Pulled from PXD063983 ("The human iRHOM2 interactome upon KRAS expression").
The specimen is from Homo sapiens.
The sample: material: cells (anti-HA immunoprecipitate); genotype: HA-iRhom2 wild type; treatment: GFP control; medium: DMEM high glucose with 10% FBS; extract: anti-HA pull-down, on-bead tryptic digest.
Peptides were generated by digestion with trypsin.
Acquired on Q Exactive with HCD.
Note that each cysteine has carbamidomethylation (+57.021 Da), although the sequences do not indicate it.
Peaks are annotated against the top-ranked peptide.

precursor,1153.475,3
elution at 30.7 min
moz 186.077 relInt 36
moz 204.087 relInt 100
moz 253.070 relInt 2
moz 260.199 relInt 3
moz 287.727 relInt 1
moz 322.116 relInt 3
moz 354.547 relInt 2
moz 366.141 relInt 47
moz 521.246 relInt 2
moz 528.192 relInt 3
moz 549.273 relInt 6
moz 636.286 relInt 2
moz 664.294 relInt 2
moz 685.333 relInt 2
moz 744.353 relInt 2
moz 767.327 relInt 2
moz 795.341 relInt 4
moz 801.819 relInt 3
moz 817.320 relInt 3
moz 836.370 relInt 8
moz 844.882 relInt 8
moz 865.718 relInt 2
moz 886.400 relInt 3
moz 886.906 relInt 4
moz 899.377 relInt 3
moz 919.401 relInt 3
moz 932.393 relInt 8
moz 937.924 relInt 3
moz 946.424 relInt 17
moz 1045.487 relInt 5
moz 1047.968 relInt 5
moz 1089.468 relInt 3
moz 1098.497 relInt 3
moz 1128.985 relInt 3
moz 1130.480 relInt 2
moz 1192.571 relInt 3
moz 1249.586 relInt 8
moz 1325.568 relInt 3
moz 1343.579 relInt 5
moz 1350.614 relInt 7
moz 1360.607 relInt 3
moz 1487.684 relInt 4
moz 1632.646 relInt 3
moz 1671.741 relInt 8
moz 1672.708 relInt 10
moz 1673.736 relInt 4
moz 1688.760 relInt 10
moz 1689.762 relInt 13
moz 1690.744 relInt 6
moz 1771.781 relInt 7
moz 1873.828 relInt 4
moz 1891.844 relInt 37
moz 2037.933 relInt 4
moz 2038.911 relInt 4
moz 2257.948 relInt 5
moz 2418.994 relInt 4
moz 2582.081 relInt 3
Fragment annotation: y2 (260.199); y4 (549.273); y5 (664.294); y6 (795.341); y7 (932.393); y8 (1045.487); y9 (1192.571); y10 (1249.586); y11 (1350.614); y12 (1487.684); y12++ (744.353); b3-NH3 (322.116); oxonium HexNAc-H2O (186.077); oxonium HexNAc (204.087); oxonium HexHexNAc (366.141); oxonium Hex2HexNAc (528.192); Y0++ (844.882); Y1++ (946.424); Y2++ (1047.968); Y3++ (1128.985); Y0 (1688.760); Y1 (1891.844); Y4 (2418.994); Y0 isotope (1689.762)
Leading candidate: SNHTGFLHMDCEIK plus an N-glycan near 1769 Da; its composition is open, taking the precursor as the M+1 isotope peak
Posterior probability: 90%